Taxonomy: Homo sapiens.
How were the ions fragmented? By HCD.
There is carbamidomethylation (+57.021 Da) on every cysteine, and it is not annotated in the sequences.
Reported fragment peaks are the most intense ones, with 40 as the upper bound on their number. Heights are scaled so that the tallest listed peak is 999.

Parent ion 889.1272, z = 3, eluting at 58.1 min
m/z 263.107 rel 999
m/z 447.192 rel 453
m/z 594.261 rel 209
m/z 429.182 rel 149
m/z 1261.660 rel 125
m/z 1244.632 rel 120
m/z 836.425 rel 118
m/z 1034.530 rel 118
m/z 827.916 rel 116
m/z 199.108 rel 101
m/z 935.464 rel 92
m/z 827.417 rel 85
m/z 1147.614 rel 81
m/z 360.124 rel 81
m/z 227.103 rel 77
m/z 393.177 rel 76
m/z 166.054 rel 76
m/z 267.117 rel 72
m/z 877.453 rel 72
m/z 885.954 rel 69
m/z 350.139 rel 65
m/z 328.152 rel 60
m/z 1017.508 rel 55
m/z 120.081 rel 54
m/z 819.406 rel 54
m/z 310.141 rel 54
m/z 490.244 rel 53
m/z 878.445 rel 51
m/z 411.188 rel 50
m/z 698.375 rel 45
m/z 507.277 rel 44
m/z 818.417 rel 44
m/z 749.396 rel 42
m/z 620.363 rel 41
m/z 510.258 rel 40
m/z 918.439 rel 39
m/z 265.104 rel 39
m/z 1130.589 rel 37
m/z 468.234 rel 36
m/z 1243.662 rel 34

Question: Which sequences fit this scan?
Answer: QHAAVLEEGVLDPKSTIVAIFPSPM[+15.9949]
Confidence in the match: 90%
Other possibilities: none

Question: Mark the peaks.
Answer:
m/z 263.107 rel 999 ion y2
m/z 447.192 rel 453 ion y4
m/z 594.261 rel 209 ion y5
m/z 429.182 rel 149 ion y4-H2O
m/z 1261.660 rel 125 ion none
m/z 1244.632 rel 120 ion b12-H2O
m/z 836.425 rel 118 ion none
m/z 1034.530 rel 118 ion b10
m/z 827.916 rel 116 ion none
m/z 199.108 rel 101 ion y2-CH4SO
m/z 935.464 rel 92 ion b9
m/z 827.417 rel 85 ion none
m/z 1147.614 rel 81 ion b11
m/z 360.124 rel 81 ion none
m/z 227.103 rel 77 ion none
m/z 393.177 rel 76 ion none
m/z 166.054 rel 76 ion y1
m/z 267.117 rel 72 ion none
m/z 877.453 rel 72 ion y8
m/z 885.954 rel 69 ion none
m/z 350.139 rel 65 ion y3
m/z 328.152 rel 60 ion none
m/z 1017.508 rel 55 ion b10-NH3
m/z 120.081 rel 54 ion imm(F)
m/z 819.406 rel 54 ion none
m/z 310.141 rel 54 ion none
m/z 490.244 rel 53 ion b5-NH3
m/z 878.445 rel 51 ion b8
m/z 411.188 rel 50 ion none
m/z 698.375 rel 45 ion none
m/z 507.277 rel 44 ion none
m/z 818.417 rel 44 ion none
m/z 749.396 rel 42 ion b7
m/z 620.363 rel 41 ion none
m/z 510.258 rel 40 ion none
m/z 918.439 rel 39 ion b9-NH3
m/z 265.104 rel 39 ion none
m/z 1130.589 rel 37 ion b11-NH3
m/z 468.234 rel 36 ion b9^2
m/z 1243.662 rel 34 ion none

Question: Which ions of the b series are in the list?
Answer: b7, b8, b9, b10 and b11.